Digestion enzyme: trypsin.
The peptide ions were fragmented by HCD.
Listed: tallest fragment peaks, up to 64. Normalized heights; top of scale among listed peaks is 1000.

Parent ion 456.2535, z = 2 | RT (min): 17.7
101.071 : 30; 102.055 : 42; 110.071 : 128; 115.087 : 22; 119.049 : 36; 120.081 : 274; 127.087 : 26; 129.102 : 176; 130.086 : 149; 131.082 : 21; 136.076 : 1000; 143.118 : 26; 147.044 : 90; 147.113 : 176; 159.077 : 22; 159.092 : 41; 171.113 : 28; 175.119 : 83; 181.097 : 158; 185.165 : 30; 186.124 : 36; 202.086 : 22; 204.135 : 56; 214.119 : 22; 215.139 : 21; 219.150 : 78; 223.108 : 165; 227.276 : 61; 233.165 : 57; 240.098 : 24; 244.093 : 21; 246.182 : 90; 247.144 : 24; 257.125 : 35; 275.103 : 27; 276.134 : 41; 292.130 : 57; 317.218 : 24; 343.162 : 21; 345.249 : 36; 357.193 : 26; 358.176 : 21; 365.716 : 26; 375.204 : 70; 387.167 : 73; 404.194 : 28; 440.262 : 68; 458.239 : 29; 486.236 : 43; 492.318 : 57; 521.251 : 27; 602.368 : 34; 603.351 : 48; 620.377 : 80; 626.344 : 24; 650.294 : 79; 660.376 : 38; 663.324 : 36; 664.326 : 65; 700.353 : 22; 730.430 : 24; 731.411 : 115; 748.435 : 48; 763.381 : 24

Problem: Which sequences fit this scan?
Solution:
1) YQQFVVK: 0.99

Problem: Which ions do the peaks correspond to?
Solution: y1 (147.113) | y2 (246.182) | y3 (345.249) | y4 (492.318) | y5 (620.377) | y6 (748.435) | b2 (292.130) | y1-H2O (129.102) | y1-NH3 (130.086) | y5-NH3 (603.351) | y6-NH3 (731.411) | b2-NH3 (275.103) | int(FV-CO) (219.150) | int(FV) (247.144) | int(QQ) (257.125) | int(QF) (276.134) | int(QFV) (375.204) | int(QQF) (404.194) | imm. Q (101.071) | imm. F (120.081) | imm. Y (136.076)